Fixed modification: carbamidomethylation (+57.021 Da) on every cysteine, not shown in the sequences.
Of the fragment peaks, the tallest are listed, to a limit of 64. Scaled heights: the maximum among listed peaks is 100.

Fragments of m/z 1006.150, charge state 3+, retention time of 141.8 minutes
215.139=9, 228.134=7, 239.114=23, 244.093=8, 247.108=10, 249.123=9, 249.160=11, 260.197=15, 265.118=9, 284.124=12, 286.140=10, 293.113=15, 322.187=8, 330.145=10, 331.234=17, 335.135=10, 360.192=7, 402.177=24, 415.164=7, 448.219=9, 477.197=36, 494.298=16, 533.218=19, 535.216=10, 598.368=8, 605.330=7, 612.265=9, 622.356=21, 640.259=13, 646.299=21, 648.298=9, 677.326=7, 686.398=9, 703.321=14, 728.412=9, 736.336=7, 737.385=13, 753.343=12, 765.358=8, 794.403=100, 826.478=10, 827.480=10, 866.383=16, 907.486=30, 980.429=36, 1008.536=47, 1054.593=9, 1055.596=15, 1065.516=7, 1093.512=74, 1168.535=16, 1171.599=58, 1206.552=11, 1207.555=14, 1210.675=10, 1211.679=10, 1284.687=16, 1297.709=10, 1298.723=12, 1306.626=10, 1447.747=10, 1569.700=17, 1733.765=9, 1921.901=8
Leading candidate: THYMIGYNLPSYEYLYTLGDQYALK (prob. 99%)
Formula: C142H202N30O41S | Calculated monoisotopic mass: 3015.4364 Da | Matched intensity: 73% | Bonds covered: 19 of 24 | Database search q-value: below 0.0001
Interpreted peaks:
215.14  int(TL)
228.13  int(NL)
239.11  b2
244.09  int(DQ)
247.11  int(YT-H2O)
260.20  y2
265.12  int(YT)
286.14  int(LGD)
293.11  int(YE)
331.23  y3
335.14  int(GYN)
360.19  y6-H2O++
402.18  b3
448.22  int(IGYN)
477.20  int(PSYE)
494.30  y4
533.22  b4
605.33  y5-NH3
622.36  y5
640.26  int(PSYEY)
646.30  b5
703.32  b6
737.39  y6
753.34  int(PSYEYL)
794.40  y7
866.38  b7
907.49  y8
980.43  b8
1008.54  y9
1065.52  a9
1093.51  b9
1171.60  y10
1284.69  y11
1447.75  y12
1569.70  b13

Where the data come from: Organism of origin: Dicentrarchus labrax. Experimental condition: material: liver; time: 85 days of feeding. Peptides were generated by digestion with trypsin. Instrument: Q Exactive.